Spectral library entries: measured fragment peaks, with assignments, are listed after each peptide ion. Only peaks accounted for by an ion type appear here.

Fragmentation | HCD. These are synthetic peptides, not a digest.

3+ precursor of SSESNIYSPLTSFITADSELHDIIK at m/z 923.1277
(147.113 2) [y_1] (157.061 2) [b_2-H2O] (175.072 3) [b_2] (202.082 2) [internal SN] (260.197 2) [y_2] (286.103 8) [b_3-H2O]
(304.114 5) [b_3] (315.167 2) [internal SNI] (373.135 2) [b_4-H2O] (391.146 4) [b_4] (444.208 2) [internal ESNI] (487.179 8) [b_5-H2O]
(488.160 7) [b_5-NH3] (488.307 2) [y_4] (505.189 8) [b_5] (590.280 5) [a_6] (600.263 6) [b_6-H2O] (601.246 13) [b_6-NH3]
(618.273 23) [b_6] (625.366 2) [y_5] (763.327 2) [b_7-H2O] (764.310 2) [b_7-NH3] (781.336 5) [b_7] (845.440 3) [y_15^2+]
(868.369 2) [b_8] (917.122 3) [p-H2O^3+] (917.459 8) [p-NH3^3+] (941.501 2) [y_17-H2O^2+] (950.507 38) [y_17^2+] (954.526 4) [y_8]
(985.020 2) [y_18-H2O^2+] (994.023 46) [y_18^2+] (1066.550 4) [y_19-H2O^2+] (1069.554 4) [y_9] (1075.555 100) [y_19^2+] (1132.097 13) [y_20^2+]
(1140.591 4) [y_10] (1189.121 8) [y_21^2+] (1232.641 9) [y_22^2+] (1241.643 8) [y_11] (1354.728 4) [y_12] (1501.791 2) [y_13]
(1588.820 2) [y_14]
Chance of being right: 0.99